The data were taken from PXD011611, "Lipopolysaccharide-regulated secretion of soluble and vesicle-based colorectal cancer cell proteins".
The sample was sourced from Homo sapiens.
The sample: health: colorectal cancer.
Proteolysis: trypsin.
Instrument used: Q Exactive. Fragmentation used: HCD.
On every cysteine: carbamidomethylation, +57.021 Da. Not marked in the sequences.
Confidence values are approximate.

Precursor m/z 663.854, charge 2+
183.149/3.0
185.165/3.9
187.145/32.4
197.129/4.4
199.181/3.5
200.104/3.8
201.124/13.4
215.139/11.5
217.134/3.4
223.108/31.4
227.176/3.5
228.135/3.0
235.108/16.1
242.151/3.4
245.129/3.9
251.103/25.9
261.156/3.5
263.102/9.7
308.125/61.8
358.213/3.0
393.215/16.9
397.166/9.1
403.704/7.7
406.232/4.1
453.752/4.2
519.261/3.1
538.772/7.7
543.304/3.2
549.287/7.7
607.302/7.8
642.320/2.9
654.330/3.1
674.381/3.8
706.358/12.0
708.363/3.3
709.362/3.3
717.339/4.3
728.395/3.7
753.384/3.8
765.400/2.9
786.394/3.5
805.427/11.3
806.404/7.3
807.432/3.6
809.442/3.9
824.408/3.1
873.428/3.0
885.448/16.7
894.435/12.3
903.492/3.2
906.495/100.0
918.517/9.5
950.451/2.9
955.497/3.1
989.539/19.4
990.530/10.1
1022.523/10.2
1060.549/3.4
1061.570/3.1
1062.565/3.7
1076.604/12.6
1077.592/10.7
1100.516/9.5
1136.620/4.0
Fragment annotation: 201.124 (y2-NH3), 217.134 (internal PF-CO), 223.108 (a2), 245.129 (internal PF), 251.103 (b2), 308.125 (b3), 358.213 (internal IPF), 406.232 (y4), 453.752 (y8^2), 549.287 (y5), 809.442 (y7), 906.495 (y8), 1022.523 (b9), 1076.604 (y10)
Peptide: SYGIPFIE(+14.02)TSAK
Posterior probability: 0.90
Also possible: none close
Share of listed intensity explained: 45%
Backbone bonds with an ion: 7 of 11
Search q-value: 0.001